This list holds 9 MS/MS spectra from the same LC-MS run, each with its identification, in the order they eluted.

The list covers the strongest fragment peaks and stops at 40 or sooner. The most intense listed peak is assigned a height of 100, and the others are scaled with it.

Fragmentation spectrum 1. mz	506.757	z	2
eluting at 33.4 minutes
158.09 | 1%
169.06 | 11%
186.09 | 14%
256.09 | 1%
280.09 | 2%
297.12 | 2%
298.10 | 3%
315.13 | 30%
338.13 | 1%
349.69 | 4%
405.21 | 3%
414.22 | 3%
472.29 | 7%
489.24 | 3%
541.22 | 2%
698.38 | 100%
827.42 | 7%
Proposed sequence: NAEPEPRSL
ID confidence: 0.90
Elemental formula: C42H69N13O16 | Matched intensity: 96% | Neutral mass: 1011.499 Da | Residues the ladder does not order: N1-A2, P4-E5, P6-L9
Interpreted peaks:
* 472.29 = y(4)
* 698.38 = y(6) +PE
* 349.69 = y(6)²⁺
* 827.42 = y(7) +E
* 414.22 = y(7)²⁺
* 186.09 = b(2) +NA
* 315.13 = b(3) +E
* 541.22 = b(5) +PE
* 405.21 = y(7)-H2O²⁺
* 169.06 = b(2)-NH3
* 297.12 = b(3)-H2O
* 298.10 = b(3)-NH3
* 158.09 = a(2)

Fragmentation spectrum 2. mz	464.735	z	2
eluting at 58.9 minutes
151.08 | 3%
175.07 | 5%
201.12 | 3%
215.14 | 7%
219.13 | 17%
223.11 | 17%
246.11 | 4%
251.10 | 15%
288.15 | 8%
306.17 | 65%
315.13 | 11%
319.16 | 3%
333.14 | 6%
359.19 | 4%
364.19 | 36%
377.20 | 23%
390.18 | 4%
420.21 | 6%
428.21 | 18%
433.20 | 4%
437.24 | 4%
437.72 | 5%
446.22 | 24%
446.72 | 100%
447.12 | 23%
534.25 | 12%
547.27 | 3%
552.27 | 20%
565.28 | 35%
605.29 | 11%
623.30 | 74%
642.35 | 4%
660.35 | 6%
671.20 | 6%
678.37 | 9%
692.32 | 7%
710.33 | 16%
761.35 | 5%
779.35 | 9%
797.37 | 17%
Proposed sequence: SYLTSASSL
ID confidence: 0.99
Elemental formula: C40H65N9O16 | Matched intensity: 70% | Neutral mass: 927.455 Da | Residues the ladder does not order: S1-Y2, T4-S5
Interpreted peaks:
* 219.13 = y(2) +SL
* 306.17 = y(3) +S
* 377.20 = y(4) +A
* 565.28 = y(6) +TS
* 678.37 = y(7) +L
* 251.10 = b(2) +SY
* 364.19 = b(3) +L
* 552.27 = b(5) +TS
* 623.30 = b(6) +A
* 710.33 = b(7) +S
* 797.37 = b(8) +S
* 201.12 = y(2)-H2O
* 288.15 = y(3)-H2O
* 359.19 = y(4)-H2O
* 446.22 = y(5)-H2O
* 547.27 = y(6)-H2O
* 660.35 = y(7)-H2O
* 534.25 = b(5)-H2O
* 605.29 = b(6)-H2O
* 692.32 = b(7)-H2O
* 779.35 = b(8)-H2O
* 223.11 = a(2)
* 175.07 = int(SS)
* 215.14 = int(LT)
* 246.11 = int(SAS)
* 333.14 = int(SASS)

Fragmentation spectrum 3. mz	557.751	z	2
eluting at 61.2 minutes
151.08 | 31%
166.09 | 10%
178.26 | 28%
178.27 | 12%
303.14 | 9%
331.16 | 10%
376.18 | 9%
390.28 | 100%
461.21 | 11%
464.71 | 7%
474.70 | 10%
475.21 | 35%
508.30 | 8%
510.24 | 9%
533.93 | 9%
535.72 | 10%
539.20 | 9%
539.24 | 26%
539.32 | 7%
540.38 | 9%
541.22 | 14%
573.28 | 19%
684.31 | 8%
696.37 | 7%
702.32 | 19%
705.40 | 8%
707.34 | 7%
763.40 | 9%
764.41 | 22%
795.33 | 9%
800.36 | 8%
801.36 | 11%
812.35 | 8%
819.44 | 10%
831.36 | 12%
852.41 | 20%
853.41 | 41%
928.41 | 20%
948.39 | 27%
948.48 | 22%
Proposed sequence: WPEEGNVHF
ID confidence: 0.99
Elemental formula: C52H67N13O15 | Matched intensity: 23% | Neutral mass: 1113.487 Da | Residues the ladder does not order: G5-V7
Interpreted peaks:
* 166.09 = y(1) +F
* 303.14 = y(2) +H
* 573.28 = y(5) +GNV
* 702.32 = y(6) +E
* 831.36 = y(7) +E
* 928.41 = y(8) +P
* 464.71 = y(8)²⁺
* 812.35 = b(7)
* 475.21 = b(8)²⁺ +H
* 684.31 = y(6)-H2O
* 795.33 = b(7)-NH3

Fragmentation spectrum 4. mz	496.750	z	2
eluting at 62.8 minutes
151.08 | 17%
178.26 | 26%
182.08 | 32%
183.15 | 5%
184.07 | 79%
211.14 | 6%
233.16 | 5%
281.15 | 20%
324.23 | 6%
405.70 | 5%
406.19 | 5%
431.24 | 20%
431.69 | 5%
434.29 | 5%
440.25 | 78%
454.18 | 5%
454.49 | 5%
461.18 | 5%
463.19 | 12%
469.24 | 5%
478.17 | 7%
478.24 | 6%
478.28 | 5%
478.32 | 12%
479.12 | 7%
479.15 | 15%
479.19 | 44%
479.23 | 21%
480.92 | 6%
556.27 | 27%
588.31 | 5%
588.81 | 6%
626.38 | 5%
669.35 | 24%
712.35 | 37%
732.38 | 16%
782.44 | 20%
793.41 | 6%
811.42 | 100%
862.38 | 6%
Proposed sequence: EPESLGVVY
ID confidence: 0.90
Elemental formula: C45H69N9O16 | Matched intensity: 27% | Neutral mass: 991.485 Da | Residues the ladder does not order: E1-V7
Interpreted peaks:
* 182.08 = y(1) +Y
* 281.15 = y(2) +V
* 712.35 = b(7)
* 811.42 = b(8) +V
* 793.41 = b(8)-H2O

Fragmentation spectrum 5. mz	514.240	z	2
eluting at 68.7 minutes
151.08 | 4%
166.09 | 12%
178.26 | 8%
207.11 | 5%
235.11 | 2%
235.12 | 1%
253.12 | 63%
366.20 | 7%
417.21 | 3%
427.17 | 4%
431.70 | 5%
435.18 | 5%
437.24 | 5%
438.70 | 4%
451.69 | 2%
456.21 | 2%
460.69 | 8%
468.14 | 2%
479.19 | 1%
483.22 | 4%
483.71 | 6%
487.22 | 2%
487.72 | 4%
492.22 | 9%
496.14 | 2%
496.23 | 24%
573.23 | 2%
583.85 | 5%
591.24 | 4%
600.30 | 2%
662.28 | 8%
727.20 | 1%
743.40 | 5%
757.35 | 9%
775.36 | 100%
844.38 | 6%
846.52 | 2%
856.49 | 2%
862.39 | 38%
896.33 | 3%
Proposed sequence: EPNSYAISF
ID confidence: 0.99
Elemental formula: C47H66N10O16 | Matched intensity: 68% | Neutral mass: 1026.465 Da | Residues the ladder does not order: E1-S4
Interpreted peaks:
* 166.09 = y(1) +F
* 253.12 = y(2) +S
* 366.20 = y(3) +I
* 437.24 = y(4) +A
* 600.30 = y(5) +Y
* 591.24 = b(5)
* 662.28 = b(6) +A
* 775.36 = b(7) +I
* 862.39 = b(8) +S
* 235.11 = y(2)-H2O
* 573.23 = b(5)-H2O
* 757.35 = b(7)-H2O
* 844.38 = b(8)-H2O

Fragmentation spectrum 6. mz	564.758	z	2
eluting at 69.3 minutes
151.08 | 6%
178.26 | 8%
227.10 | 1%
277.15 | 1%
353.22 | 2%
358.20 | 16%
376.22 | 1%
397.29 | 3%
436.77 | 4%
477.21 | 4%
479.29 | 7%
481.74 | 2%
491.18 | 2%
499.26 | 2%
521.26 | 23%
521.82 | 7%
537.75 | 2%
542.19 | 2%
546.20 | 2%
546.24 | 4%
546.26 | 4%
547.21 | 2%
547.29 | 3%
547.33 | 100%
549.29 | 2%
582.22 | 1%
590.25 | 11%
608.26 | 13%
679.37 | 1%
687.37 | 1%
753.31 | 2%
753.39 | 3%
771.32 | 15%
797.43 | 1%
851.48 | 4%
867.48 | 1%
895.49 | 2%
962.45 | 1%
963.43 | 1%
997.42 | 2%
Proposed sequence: EYTDVYPEI
ID confidence: 0.90
Elemental formula: C52H73N9O19 | Matched intensity: 31% | Neutral mass: 1127.501 Da | Residues the ladder does not order: E1-V5, P7-E8
Interpreted peaks:
* 358.20 = y(3) +PEI
* 521.26 = y(4) +Y
* 608.26 = b(5)
* 771.32 = b(6) +Y
* 997.42 = b(8) +PE
* 491.18 = b(4)-H2O
* 590.25 = b(5)-H2O
* 753.31 = b(6)-H2O

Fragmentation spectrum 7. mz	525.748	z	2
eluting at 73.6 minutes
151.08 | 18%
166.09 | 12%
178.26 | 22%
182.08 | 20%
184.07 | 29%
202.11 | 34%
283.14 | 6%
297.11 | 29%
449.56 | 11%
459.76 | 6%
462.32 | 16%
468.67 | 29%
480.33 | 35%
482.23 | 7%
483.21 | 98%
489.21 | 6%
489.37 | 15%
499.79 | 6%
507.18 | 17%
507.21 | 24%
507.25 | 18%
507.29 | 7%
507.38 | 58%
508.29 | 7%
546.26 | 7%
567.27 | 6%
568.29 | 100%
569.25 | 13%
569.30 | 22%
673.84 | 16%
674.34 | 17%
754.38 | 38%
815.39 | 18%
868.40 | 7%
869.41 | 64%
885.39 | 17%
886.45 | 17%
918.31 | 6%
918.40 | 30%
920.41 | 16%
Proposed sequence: WPNGISVDY
ID confidence: 0.90
Elemental formula: C49H67N11O15 | Matched intensity: 38% | Neutral mass: 1049.481 Da | Residues the ladder does not order: W1-I5, S6-V7
Interpreted peaks:
* 182.08 = y(1) +Y
* 297.11 = y(2) +D
* 483.21 = y(4) +SV
* 568.29 = b(5)
* 754.38 = b(7) +SV
* 869.41 = b(8) +D

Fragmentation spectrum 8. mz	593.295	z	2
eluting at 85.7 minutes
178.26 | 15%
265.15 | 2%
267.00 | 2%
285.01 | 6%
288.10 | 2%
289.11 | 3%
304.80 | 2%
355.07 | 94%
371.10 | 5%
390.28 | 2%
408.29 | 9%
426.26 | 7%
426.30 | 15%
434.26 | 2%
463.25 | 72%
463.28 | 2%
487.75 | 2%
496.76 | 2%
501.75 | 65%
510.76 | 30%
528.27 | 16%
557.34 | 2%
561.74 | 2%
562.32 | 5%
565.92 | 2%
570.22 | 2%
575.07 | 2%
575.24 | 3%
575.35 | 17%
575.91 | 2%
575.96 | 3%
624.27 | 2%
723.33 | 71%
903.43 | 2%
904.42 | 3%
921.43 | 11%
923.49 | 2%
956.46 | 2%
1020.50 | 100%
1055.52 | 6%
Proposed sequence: FPSEYVPTVF
ID confidence: 0.90
Elemental formula: C59H80N10O16 | Matched intensity: 45% | Neutral mass: 1184.575 Da | Residues the ladder does not order: F1-Y5, P7-T8
Interpreted peaks:
* 265.15 = y(2) +VF
* 463.25 = y(4) +PT
* 562.32 = y(5) +V
* 624.27 = b(5)
* 723.33 = b(6) +V
* 921.43 = b(8) +PT
* 1020.50 = b(9) +V
* 903.43 = b(8)-H2O

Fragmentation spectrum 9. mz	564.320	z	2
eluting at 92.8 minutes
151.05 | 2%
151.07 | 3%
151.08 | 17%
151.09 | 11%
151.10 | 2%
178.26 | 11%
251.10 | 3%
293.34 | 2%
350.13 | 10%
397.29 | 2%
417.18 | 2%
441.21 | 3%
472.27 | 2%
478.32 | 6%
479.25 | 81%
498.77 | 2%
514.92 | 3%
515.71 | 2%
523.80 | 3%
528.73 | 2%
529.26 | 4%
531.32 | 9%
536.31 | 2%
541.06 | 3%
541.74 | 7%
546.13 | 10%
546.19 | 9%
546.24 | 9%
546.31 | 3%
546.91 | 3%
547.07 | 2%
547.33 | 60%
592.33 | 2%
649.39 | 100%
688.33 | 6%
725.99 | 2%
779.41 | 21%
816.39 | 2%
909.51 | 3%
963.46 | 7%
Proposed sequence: LPDPLIPYSL
ID confidence: 0.90
Elemental formula: C55H86N10O15 | Matched intensity: 44% | Neutral mass: 1126.625 Da | Residues the ladder does not order: L1-L5, P7-Y8, S9-L10
Interpreted peaks:
* 479.25 = y(4)
* 592.33 = y(5) +I
* 536.31 = b(5)
* 649.39 = b(6) +I
* 909.51 = b(8) +PY
* 251.10 = int(YS)

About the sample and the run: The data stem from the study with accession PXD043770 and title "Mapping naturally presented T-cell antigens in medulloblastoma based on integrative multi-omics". Taxon: Homo sapiens. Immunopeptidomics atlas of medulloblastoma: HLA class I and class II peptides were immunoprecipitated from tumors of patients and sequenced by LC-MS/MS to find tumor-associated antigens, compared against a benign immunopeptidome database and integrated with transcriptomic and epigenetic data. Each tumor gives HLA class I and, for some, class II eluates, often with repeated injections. Conditions of this sample: material: brain tumor tissue; clinical group: medulloblastoma; extract: HLA class I immunoprecipitation (W6/32). The workflow contained no protease digestion step. Instrument: Orbitrap Fusion Lumos, CID.